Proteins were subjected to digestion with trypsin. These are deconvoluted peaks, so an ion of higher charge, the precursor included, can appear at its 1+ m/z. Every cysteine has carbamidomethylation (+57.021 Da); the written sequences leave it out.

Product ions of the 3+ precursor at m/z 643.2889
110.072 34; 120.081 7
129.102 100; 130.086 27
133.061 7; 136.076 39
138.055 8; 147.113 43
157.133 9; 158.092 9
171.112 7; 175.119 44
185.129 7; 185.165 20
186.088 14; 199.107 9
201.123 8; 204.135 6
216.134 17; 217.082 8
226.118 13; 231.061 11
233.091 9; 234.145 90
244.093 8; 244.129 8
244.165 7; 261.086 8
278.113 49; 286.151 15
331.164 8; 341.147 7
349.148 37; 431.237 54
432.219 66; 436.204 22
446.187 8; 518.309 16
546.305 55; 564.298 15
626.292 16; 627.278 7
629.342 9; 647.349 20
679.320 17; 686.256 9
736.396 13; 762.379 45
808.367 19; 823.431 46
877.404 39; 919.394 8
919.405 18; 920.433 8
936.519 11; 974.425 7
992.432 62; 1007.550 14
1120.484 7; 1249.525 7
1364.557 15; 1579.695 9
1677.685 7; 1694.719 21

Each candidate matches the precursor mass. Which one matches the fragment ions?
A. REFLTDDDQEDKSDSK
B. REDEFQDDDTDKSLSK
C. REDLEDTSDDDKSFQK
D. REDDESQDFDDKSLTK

A, peptide REFLTDDDQEDKSDSK. Number of matched b and y ions: 17 for A, 5 for B, 2 for C and 2 for D.

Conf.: 0.99
Fragment ions:
120.081 Imm-F
129.102 y1-H2O+
130.086 y1-NH3+
147.113 y1+
216.134 y2-H2O+
217.082 int(TD)
231.061 int(DD)
234.145 y2+
244.093 int(DQ)
244.129 int(DK)
286.151 b2+
331.164 y3-H2O+
436.204 y4+
446.187 int(DKSD)
518.309 a4+
546.305 b4+
564.298 y5+
629.342 b5-H2O+
647.349 b5+
679.320 y6+
762.379 b6+
808.367 y7+
877.404 b7+
919.405 y8-NH3+
974.425 b8-H2O+
992.432 b8+
1120.484 b9+
1249.525 b10+
1364.557 b11+
1579.695 b13+
1677.685 b14-NH3+
1694.719 b14+